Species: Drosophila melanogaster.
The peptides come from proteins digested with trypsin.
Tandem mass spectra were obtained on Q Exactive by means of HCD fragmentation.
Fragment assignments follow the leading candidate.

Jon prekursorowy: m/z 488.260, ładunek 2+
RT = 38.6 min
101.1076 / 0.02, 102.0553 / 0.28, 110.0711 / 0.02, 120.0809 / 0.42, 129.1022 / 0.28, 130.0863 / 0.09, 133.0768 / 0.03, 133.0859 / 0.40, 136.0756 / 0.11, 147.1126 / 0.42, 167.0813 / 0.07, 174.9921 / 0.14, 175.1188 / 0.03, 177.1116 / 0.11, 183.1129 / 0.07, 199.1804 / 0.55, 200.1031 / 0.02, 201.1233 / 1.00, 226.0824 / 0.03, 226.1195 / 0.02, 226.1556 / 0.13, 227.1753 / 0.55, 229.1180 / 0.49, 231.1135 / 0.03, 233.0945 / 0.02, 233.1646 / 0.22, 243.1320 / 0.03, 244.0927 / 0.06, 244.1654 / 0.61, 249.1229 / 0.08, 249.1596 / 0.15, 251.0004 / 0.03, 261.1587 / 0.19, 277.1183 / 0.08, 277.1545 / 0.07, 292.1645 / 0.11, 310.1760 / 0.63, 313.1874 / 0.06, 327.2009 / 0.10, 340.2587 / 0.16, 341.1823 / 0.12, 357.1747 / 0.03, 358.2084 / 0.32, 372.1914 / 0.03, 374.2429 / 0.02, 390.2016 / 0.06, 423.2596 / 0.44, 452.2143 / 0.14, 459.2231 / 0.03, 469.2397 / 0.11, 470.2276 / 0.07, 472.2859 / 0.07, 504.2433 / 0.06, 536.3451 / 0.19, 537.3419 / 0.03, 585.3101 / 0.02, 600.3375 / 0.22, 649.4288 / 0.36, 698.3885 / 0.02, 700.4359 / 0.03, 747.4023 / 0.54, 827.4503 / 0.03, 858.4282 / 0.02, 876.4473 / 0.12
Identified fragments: y1 +K at 147.11, y2 +P at 244.17, y3 +N at 358.21, y5 +IE at 600.34, y6 +F at 747.40, y7 +E at 876.45, b2 +VE at 229.12, y1-18 at 129.10, y1-17 at 130.09, y2-18 at 226.16, y3-17 at 341.18, y4-18 at 469.24, y4-17 at 470.23, y7-18 at 858.43, a2 at 201.12, int EN-18 at 226.08, int FI-28 at 233.16, int IE at 243.13, int EN at 244.09, int EF-28 at 249.12, int FI at 261.16, int EF at 277.12, int IEN at 357.17, int EFI-18 at 372.19, int EFI at 390.20, int FIEN at 504.24, K immonium at 101.11, E immonium at 102.06, F immonium at 120.08
Proposed sequence: VEFIENPK (prob. 99%)
Calculated monoisotopic mass: 974.5073 Da; Cleavages seen: 6 of 7; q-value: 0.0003; Organism: Drosophila melanogaster; Precursor neutral mass: 974.505 Da